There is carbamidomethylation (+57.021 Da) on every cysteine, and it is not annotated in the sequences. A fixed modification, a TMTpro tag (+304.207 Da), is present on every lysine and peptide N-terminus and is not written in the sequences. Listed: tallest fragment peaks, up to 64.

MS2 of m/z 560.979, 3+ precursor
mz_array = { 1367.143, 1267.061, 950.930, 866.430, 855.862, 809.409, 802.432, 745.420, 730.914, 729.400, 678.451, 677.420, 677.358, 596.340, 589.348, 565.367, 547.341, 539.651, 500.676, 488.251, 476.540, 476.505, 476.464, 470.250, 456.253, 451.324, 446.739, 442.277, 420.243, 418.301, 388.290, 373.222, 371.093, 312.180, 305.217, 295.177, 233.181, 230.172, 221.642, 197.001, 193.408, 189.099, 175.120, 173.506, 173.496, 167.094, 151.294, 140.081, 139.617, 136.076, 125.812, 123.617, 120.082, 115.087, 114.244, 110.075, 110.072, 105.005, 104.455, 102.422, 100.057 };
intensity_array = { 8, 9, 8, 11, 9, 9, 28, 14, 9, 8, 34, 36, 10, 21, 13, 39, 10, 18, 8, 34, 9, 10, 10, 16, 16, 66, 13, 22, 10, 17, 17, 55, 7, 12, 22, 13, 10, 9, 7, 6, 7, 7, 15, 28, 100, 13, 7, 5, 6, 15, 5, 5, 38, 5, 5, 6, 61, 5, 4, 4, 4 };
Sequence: LEM[+15.9949]DGHLNK (prob. 99%)
Modified residues: oxidation on M3 | Explained intensity: 31% | Bonds covered: 7 of 8 | Protein match: 45 kDa calcium-binding protein (Sdf4, Q61112) | Position in protein: 66-74 | Taxon: Mus musculus | Precursor neutral mass: 1679.915 Da | Residues whose order the peaks leave open: M3-D4
Peak annotations: 110.072 = Imm-H, 305.217 = cleaved tag, 418.301 = b(1)+, 451.324 = y(1)+, 539.651 = p-CH4SO+++, 547.341 = b(2)+, 565.367 = y(2)+, 678.451 = y(3)+, 802.432 = b(5)-CH4SO+, 809.409 = b(4)+, 866.430 = b(5)+

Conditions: The sample was taken from Mus musculus. Digestion enzyme: trypsin. These are HCD spectra acquired on Orbitrap Fusion.